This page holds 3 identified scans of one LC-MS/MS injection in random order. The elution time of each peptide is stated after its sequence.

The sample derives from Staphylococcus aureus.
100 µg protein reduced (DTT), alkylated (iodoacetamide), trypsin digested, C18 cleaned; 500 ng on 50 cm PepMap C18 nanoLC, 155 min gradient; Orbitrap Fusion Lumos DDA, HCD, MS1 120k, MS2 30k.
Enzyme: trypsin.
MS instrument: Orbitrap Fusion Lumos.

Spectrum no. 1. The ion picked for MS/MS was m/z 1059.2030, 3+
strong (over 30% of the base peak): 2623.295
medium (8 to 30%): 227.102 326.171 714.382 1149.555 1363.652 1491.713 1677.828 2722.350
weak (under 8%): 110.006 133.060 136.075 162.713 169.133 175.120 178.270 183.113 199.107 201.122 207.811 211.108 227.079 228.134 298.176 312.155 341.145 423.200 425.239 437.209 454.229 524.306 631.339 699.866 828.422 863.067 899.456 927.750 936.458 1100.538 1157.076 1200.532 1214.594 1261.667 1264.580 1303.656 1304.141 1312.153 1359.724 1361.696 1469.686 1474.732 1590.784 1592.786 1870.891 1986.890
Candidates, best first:
* INPEVPVDLVIDH(+57.02)SVQVDSYANPEALER (prob. 0.85)
Assignments: 175.120: y1+; 714.382: y6+; 828.422: y7+; 899.456: y8+; 1149.555: y10+; 1264.580: y11+; 1363.652: y12+; 1491.713: y13+; 1590.784: y14+; 1677.828: y15+; 936.458: y16++; 1986.890: y17+; 2623.295: y23+; 1312.153: y23++; 2722.350: y24+; 1361.696: y24++; 1474.732: y26++; 228.134: b2+; 454.229: b4+; 1303.656: y23-NH3++; 211.108: b2-NH3+; 437.209: b4-NH3+; 199.107: int PE-CO; 227.102: int PE; 312.155: int PVD; 326.171: int PEV; 341.145: int NPE; 423.200: int IDH(+57.02); 425.239: int EVPV; 524.306: int PVDLV; 136.075: Y immonium
RT: 115.9 min

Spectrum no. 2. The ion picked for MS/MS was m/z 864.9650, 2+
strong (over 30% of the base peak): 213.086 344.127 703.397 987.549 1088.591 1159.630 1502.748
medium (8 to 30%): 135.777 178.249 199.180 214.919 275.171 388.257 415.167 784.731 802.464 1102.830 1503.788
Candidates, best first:
* LIPDMATGQVSIDLGAK (prob. 0.99)
Assignments: 275.171: y3+; 388.257: y4+; 703.397: y7+; 802.464: y8+; 987.549: y10+; 1088.591: y11+; 1159.630: y12+; 1502.748: y15+; 199.180: a2+; 213.086: int PD; 344.127: int PDM; 415.167: int PDMA
RT: 93.3 min

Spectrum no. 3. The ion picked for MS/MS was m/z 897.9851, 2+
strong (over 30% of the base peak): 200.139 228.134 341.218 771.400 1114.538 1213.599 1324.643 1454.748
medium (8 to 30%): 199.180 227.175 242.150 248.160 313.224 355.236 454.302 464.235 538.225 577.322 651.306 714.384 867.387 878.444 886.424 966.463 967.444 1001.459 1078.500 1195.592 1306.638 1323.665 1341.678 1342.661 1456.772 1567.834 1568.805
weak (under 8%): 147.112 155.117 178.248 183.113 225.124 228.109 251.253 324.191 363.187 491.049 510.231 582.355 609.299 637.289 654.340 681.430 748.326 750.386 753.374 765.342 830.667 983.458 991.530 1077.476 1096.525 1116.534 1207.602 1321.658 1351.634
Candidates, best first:
* NILLQVLDDGHLTDTK (prob. 0.99)
Assignments: 147.112: y1+; 248.160: y2+; 363.187: y3+; 464.235: y4+; 577.322: y5+; 714.384: y6+; 771.400: y7+; 886.424: y8+; 1001.459: y9+; 1114.538: y10+; 1213.599: y11+; 1454.748: y13+; 1567.834: y14+; 228.134: b2+; 341.218: b3+; 454.302: b4+; 582.355: b5+; 681.430: b6+; 1096.525: y10-H2O+; 1195.592: y11-H2O+; 1323.665: y12-H2O+; 1324.643: y12-NH3+; 324.191: b3-NH3+; 200.139: a2+; 313.224: a3+; 199.180: int IL-CO; 227.175: int IL; 242.150: int LQ; 355.236: int LLQ
RT: 97.9 min